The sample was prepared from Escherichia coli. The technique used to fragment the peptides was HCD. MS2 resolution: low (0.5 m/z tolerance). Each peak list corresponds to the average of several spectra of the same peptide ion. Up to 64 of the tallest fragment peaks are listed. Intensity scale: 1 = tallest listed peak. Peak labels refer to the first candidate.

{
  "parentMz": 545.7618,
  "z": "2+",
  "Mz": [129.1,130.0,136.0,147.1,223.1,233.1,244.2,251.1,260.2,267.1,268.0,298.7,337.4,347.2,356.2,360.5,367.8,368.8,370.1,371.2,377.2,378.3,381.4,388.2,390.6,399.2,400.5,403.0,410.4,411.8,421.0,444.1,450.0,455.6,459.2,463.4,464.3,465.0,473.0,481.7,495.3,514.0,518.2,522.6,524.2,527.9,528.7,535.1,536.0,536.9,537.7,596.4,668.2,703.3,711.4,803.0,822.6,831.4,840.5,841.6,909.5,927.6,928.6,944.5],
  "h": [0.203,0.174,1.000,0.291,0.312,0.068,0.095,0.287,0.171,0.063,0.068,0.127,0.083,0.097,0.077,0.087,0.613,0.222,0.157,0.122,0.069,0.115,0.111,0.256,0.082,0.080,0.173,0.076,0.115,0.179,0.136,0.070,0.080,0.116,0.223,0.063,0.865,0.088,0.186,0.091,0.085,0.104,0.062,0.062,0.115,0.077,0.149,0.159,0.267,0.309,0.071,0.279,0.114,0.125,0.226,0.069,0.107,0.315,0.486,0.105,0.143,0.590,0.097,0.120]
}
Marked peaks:
  147.1 y1 +K
  260.2 y2 +I
  388.2 y3 +Q
  459.2 y4 +A
  596.4 y5 +H
  298.7 y5^2
  711.4 y6 +D
  356.2 y6^2
  840.5 y7 +E
  421.0 y7^2
  927.6 y8 +S
  464.3 y8^2
  251.1 b2 +YS
  495.3 b4 +ED
  703.3 b6 +HA
  831.4 b7 +Q
  944.5 b8 +I
  129.1 y1-H2O
  909.5 y8-H2O
  233.1 b2-H2O
  223.1 a2
  536.9 precursor-H2O^2
  841.6 y7+i
  928.6 y8+i
Potential peptides:
1) YSEDHAQIK, high
Modifications: none
Calculated mass: 1089.5091 Da
Share of listed intensity explained: 50%
Order not shown by the fragments: none